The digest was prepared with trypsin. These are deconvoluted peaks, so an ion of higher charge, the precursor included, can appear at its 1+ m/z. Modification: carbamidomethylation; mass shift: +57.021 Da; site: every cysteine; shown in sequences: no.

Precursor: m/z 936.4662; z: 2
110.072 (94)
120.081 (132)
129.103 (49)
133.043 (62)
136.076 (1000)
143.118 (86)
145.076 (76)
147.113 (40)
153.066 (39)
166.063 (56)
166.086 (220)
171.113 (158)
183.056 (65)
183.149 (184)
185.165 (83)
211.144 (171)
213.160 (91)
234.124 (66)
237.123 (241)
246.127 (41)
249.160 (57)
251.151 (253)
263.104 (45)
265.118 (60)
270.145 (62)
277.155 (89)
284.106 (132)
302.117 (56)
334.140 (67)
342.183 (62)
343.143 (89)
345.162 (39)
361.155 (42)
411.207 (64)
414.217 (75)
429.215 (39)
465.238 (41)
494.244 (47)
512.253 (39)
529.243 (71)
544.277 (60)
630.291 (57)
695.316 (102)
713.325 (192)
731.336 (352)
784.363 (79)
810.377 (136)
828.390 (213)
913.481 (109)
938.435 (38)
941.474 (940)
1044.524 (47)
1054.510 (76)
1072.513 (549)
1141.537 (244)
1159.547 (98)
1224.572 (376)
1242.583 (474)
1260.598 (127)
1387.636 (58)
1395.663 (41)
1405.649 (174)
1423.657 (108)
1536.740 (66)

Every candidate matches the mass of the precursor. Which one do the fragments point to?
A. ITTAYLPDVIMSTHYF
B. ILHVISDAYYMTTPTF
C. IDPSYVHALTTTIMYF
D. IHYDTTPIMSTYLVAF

IHYDTTPIMSTYLVAF, labeled D. Ion types: b and y; matched: 1 for A, 2 for B, 1 for C and 14 for D.

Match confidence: 99%
Ions assigned: imm Y (136.076), b8 (941.474), b9 (1072.513), b11-18 (1242.583), b6 (731.336), b2 (251.151), b10-18 (1141.537), y2 (237.123), y1 (166.086), b7 (828.390), b6-18 (713.325), internal-PI-28 (183.149), b12-18 (1405.649), internal-PI (211.144), internal-VA (171.113), b7-18 (810.377), imm F (120.081), b11 (1260.598), a8 (913.481), b12 (1423.657), b10 (1159.547), imm H (110.072), internal-LV (213.160), internal-YL (277.155), internal-VA-28 (143.118), internal-LV-28 (185.165), b9-18 (1054.510), b3 (414.217), b4 (529.243), b13 (1536.740), internal-PIM (342.183), internal-TY (265.118), internal-YL-28 (249.160), b5 (630.291), a9 (1044.524), internal-STYL (465.238), a12 (1395.663), internal-PIMS (429.215)